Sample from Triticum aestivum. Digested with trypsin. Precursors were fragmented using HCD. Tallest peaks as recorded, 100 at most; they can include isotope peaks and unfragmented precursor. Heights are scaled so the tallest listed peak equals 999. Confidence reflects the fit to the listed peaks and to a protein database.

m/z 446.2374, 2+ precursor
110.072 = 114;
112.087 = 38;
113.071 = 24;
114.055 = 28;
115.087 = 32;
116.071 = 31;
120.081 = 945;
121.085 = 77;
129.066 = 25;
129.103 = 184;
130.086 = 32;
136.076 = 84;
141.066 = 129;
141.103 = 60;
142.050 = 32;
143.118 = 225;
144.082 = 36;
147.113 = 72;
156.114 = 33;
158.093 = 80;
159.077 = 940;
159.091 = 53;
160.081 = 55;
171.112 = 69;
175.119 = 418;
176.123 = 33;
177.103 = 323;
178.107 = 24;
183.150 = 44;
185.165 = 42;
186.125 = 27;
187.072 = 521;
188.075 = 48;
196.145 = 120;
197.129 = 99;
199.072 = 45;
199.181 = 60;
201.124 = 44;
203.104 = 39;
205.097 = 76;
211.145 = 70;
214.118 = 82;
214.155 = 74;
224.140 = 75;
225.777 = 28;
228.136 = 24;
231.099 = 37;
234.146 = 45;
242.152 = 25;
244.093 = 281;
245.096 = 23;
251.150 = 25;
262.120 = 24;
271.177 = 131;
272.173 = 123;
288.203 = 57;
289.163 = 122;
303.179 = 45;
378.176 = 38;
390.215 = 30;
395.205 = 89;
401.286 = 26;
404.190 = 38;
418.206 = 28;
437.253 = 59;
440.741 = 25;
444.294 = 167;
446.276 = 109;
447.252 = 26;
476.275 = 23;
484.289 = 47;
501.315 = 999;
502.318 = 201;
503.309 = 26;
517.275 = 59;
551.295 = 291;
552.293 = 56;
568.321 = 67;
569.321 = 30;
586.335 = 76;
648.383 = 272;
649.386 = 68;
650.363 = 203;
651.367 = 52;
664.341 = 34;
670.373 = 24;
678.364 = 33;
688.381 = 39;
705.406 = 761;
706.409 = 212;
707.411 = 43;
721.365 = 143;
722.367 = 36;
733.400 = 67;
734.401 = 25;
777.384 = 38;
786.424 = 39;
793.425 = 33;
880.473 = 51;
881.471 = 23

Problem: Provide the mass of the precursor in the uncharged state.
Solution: It comes to 890.460 Da, via (m/z − 1.00728) × 2.

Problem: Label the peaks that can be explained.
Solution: 175.119 y1 +R, 288.203 y2 +L, 444.294 y4 +GV, 501.315 y5 +G, 648.383 y6 +F, 705.406 y7 +G, 187.072 b2 +DA, 244.093 b3 +G, 158.093 y1-NH3, 271.177 y2-NH3, 484.289 y5-NH3, 688.381 y7-NH3, 159.077 a2, 129.066 int(AG), 177.103 int(GF-CO), 205.097 int(GF), 214.118 int(GGV), 262.120 int(GFG), 112.087 immonium R-NH3, 120.081 immonium F, 121.085 immonium F 13C, 160.081 a2 13C, 176.123 y1 13C, 178.107 int(GF-CO) 13C, 188.075 b2 13C, 245.096 b3 13C, 502.318 y5 13C, 649.386 y6 13C, 706.409 y7 13C, 707.411 y7 13C2

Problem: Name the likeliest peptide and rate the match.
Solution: DAGFGGVLR
Confidence in the match: 0.99

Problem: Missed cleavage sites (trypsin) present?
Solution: None present.

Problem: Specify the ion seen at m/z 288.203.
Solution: The signal at m/z 288.203 is annotated y2: the last 2 residues (LR), charge 1+.

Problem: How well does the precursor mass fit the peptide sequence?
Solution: The calculated m/z equals 446.2378; accordingly, the error equals -0.9 ppm.

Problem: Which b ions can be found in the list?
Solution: b2 and b3.